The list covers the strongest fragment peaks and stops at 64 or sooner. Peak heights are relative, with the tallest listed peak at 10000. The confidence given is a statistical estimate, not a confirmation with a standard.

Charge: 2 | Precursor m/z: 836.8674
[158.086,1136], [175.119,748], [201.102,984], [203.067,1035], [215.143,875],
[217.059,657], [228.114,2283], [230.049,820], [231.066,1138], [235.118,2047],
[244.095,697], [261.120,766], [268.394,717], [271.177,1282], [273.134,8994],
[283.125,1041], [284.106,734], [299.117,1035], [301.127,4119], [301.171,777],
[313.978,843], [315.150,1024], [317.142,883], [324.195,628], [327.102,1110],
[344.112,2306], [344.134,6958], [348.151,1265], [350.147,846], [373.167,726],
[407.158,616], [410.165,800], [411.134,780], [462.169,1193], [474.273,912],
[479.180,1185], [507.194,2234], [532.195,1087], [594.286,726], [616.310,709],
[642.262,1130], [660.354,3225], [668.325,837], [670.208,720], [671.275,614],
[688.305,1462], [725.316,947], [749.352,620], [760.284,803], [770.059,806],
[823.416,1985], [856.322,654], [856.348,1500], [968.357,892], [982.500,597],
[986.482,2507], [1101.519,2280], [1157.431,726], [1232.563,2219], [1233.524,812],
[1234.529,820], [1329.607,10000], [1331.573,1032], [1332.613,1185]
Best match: [Carbamyl]-YHPMDYYWWLR
Probability correct: 85%
Calculated mass: 1671.7293 Da; Explained intensity: 36%; Bonds covered: 8 of 10; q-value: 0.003; Species: Rattus norvegicus
Labelled peaks:
y1	175.12
y2-NH3	271.18
b2	344.13
y3	474.27
b7²⁺	507.19
y4	660.35
y10-NH3²⁺	725.32
y5	823.42
y6	986.48
y7	1101.52
y8	1232.56
y9	1329.61

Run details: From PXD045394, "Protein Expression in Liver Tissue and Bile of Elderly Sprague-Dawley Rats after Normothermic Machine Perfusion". Source species: Rattus norvegicus. The study asks how donor age affects liver graft quality during normothermic ex vivo machine perfusion. Livers from 3- and 12-month-old rats were either perfused for 6 hours at 37 °C or kept in static cold storage as reference (6 per group). Liver tissue and bile after perfusion were analysed by label-free proteomics. The sample: strain: Sprague-Dawley; material: liver tissue. Proteolysis: trypsin. Instrument = impact II.